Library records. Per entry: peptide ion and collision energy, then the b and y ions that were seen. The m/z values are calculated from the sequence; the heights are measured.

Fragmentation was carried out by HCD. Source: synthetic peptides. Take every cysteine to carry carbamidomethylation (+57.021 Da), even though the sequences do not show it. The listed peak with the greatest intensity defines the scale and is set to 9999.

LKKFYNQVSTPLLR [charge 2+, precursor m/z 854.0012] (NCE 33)
1465.816 <2199> "y12"
1337.721 <9999> "y11"
1209.663 <400> "b10"
1190.653 <9701> "y10"
1108.615 <200> "b9"
1027.589 <7299> "y9"
1021.583 <400> "b8"
922.515 <600> "b7"
913.547 <3701> "y8"
797.459 <2400> "y13^2"
794.456 <500> "b6"
785.488 <4499> "y7"
733.412 <7099> "y12^2"
686.420 <6098> "y6"
680.413 <1100> "b5"
599.388 <1500> "y5"
517.350 <2400> "b4"
498.340 <3601> "y4"
401.287 <200> "y3"
370.281 <1000> "b3"
288.203 <400> "y2"
242.186 <3100> "b2"
175.119 <2800> "y1"

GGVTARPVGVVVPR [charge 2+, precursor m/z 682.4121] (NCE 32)
1189.705 <500> "b13"
1092.652 <4599> "b12"
993.584 <2700> "b11"
894.516 <1600> "b10"
822.520 <9999> "y8"
795.447 <700> "b9"
725.467 <300> "y7"
626.398 <900> "y6"
575.856 <300> "y11^2"
542.305 <2300> "b6"
497.296 <1000> "b11^2"
489.814 <500> "y9^2"
470.309 <500> "y4"
447.761 <1000> "b10^2"
411.763 <500> "y8^2"
398.227 <600> "b9^2"
386.203 <600> "b5"
371.240 <600> "y3"
315.166 <1100> "b4"
272.172 <3899> "y2"
214.119 <800> "b3"
175.119 <1800> "y1"

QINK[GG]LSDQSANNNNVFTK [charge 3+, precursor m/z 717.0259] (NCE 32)
1438.656 <1100> "y13"
1108.538 <4899> "y10"
1021.506 <5097> "y9"
954.464 <700> "y16^2"
951.459 <4199> "b16^2"
950.469 <9999> "y8"
897.442 <600> "y15^2"
836.426 <5600> "y7"
722.383 <3000> "y6"
608.340 <2400> "y5"
494.297 <2099> "y4"
457.241 <700> "b7^2"
395.229 <8798> "y3"
356.193 <1200> "b3"
248.160 <6000> "y2"
242.150 <1899> "b2"
147.113 <3899> "y1"

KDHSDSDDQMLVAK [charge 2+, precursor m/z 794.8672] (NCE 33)
1460.632 <1000> "y13"
1442.622 <1000> "b13"
1371.584 <3100> "b12"
1272.516 <5297> "b11"
1208.546 <3899> "y11"
1159.432 <4899> "b10"
1121.514 <1700> "y10"
1028.392 <2700> "b9"
1006.487 <2199> "y9"
900.333 <1800> "b8"
785.306 <1800> "b7"
730.820 <3899> "y13^2"
721.814 <1200> "b13^2"
689.401 <1500> "y6"
673.306 <9999> "y12^2"
636.762 <5898> "b11^2"
583.247 <2099> "b5"
580.220 <9198> "b10^2"
514.699 <5297> "b9^2"
430.302 <2400> "y4"
381.188 <2400> "b3"
317.218 <3899> "y3"
244.129 <1600> "b2"
218.150 <9301> "y2"
147.113 <5297> "y1"

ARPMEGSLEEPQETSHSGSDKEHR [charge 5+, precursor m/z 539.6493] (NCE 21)
1100.504 <100> "b10"
971.461 <300> "b9"
862.385 <200> "y15^2"
842.419 <600> "b8"
797.864 <1100> "y14^2"
729.335 <1800> "b7"
703.986 <600> "y19^3"
685.308 <700> "y12^2"
684.979 <300> "y18^3"
655.968 <1100> "y17^3"
642.303 <800> "b6"
620.787 <300> "y11^2"
618.273 <4099> "y16^3"
585.281 <700> "b5"
575.259 <1500> "y15^3"
570.263 <500> "y10^2"
550.756 <1100> "b10^2"
532.245 <9999> "y14^3"
486.234 <1200> "b9^2"
458.218 <100> "y8^2"
456.239 <300> "b4"
421.713 <900> "b8^2"
414.194 <100> "y11^3"
365.171 <800> "b7^2"
321.655 <300> "b6^2"
293.144 <300> "b5^2"
228.146 <300> "b2"

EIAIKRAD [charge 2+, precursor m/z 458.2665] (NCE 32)
786.483 <300> "y7"
673.399 <9999> "y6"
602.362 <3401> "y5"
489.278 <6201> "y4"
393.745 <700> "y7^2"
391.748 <500> "b7^2"
361.183 <1200> "y3"
337.203 <2900> "y6^2"
314.171 <600> "b3"
301.685 <700> "y5^2"
243.134 <1300> "b2"